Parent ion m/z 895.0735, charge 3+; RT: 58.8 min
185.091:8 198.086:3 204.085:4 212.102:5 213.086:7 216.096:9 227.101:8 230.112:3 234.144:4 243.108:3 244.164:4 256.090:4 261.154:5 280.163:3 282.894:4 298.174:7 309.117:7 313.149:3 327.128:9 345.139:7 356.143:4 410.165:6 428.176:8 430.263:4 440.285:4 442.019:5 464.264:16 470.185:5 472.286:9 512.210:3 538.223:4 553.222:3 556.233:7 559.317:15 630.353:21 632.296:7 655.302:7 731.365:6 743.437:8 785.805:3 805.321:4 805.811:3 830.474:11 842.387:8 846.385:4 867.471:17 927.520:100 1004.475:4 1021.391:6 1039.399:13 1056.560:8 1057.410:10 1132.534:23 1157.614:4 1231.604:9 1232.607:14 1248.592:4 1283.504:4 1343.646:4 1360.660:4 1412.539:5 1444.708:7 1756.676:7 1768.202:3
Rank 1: ESQNADSHSTPEENTEPSLASPLSR
Confidence: firm
Modifications: none; Mass error: -0.7 ppm; Source protein: Abraxas 2, BRISC complex subunit (ABRAXAS2, A0A671TRD2); Protein positions: 265-289; Precursor neutral mass: 2682.199 Da
Assigned peaks:
* 185.091 = int(PS)
* 198.086 = int(SQ-H2O)
* 216.096 = int(SQ)
* 227.101 = int(PE)
* 243.108 = int(QN)
* 280.163 = y5^2+
* 298.174 = int(PSL)
* 327.128 = b3-H2O
* 345.139 = b3
* 356.143 = int(PEE)
* 464.264 = y9^2+
* 470.185 = int(PEEN)
* 472.286 = y4
* 512.210 = b5-H2O
* 559.317 = y5
* 630.353 = y6
* 743.437 = y7
* 805.321 = b15-H2O^2+
* 805.811 = b15-NH3^2+
* 830.474 = y8
* 927.520 = y9
* 1039.399 = b10-H2O
* 1056.560 = y10
* 1057.410 = b10
* 1157.614 = y11
* 1283.504 = b12
* 1412.539 = b13
* 1756.676 = b16

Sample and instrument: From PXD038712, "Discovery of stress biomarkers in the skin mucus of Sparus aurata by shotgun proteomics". Material from Sparus aurata was analysed. Recorded for this sample: material: skin mucus; treatment: hypoxia. The proteins had been digested by trypsin. Mass spectrometer used: Q Exactive.